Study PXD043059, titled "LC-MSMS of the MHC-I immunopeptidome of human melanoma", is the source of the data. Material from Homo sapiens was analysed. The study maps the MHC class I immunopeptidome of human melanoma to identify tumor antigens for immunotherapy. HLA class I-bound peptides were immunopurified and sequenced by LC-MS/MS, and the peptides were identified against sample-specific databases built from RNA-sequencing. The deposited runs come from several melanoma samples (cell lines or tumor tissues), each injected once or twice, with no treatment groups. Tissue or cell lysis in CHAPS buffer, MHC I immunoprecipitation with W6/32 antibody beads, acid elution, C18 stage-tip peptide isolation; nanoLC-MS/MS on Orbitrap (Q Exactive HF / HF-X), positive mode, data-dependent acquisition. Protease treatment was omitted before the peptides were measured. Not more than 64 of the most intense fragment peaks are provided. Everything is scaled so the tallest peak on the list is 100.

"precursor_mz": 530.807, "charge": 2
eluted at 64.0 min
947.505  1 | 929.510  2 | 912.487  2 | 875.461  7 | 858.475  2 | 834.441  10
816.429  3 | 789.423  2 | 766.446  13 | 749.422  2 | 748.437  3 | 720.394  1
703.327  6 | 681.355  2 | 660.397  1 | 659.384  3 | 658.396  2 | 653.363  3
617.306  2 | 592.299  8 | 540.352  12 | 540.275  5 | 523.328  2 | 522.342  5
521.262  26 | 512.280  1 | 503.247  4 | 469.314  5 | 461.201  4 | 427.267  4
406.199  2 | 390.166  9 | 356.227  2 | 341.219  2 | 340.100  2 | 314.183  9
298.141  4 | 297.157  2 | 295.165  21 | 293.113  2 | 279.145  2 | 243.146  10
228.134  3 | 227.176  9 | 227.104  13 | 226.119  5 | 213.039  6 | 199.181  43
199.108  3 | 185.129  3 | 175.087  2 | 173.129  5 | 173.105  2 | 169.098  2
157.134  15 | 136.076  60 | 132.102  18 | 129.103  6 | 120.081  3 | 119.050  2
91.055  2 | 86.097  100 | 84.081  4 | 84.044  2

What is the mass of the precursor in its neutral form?
Take the m/z, subtract 1.00728, multiply what remains by 2, and you get 1059.599 Da.

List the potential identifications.
LLNKAPEYL
Reliability: 99%

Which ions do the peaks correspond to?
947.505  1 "?" | 929.510  2 "b8" | 912.487  2 "b8-NH3" | 875.461  7 "?" | 858.475  2 "?" | 834.441  10 "y7"
816.429  3 "y7-H2O" | 789.423  2 "?" | 766.446  13 "b7" | 749.422  2 "b7-NH3" | 748.437  3 "b7-H2O" | 720.394  1 "y6"
703.327  6 "?" | 681.355  2 "?" | 660.397  1 "?" | 659.384  3 "?" | 658.396  2 "?" | 653.363  3 "?"
617.306  2 "?" | 592.299  8 "y5" | 540.352  12 "b5" | 540.275  5 "?" | 523.328  2 "b5-NH3" | 522.342  5 "b5-H2O"
521.262  26 "y4" | 512.280  1 "?" | 503.247  4 "y4-H2O" | 469.314  5 "b4" | 461.201  4 "int. APEY" | 427.267  4 "int. LNKA"
406.199  2 "y3-H2O" | 390.166  9 "int. PEY" | 356.227  2 "int. LNK" | 341.219  2 "b3" | 340.100  2 "?" | 314.183  9 "int. NKA"
298.141  4 "int. APE" | 297.157  2 "?" | 295.165  21 "y2" | 293.113  2 "int. EY" | 279.145  2 "?" | 243.146  10 "int. NK"
228.134  3 "int. LN" | 227.176  9 "b2" | 227.104  13 "int. PE" | 226.119  5 "?" | 213.039  6 "?" | 199.181  43 "a2"
199.108  3 "int. PE-CO" | 185.129  3 "?" | 175.087  2 "?" | 173.129  5 "?" | 173.105  2 "?" | 169.098  2 "int. AP"
157.134  15 "?" | 136.076  60 "Y immonium" | 132.102  18 "y1" | 129.103  6 "?" | 120.081  3 "?" | 119.050  2 "?"
91.055  2 "?" | 86.097  100 "L/I immonium" | 84.081  4 "K-NH3 immonium" | 84.044  2 "E-H2O immonium"

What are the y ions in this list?
y1, y2, y4, y5, y6 and y7.

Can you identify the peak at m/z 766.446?
What appears at m/z 766.446 is b7, namely the first 7 residues (LLNKAPE), charge 1+.

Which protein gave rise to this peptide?
Ras GTPase-activating protein-binding protein 2 (G3BP2, Q9UN86), residues 22 to 30.

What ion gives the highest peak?
m/z 86.097, ion L/I immonium, the immonium ion of leucine or isoleucine.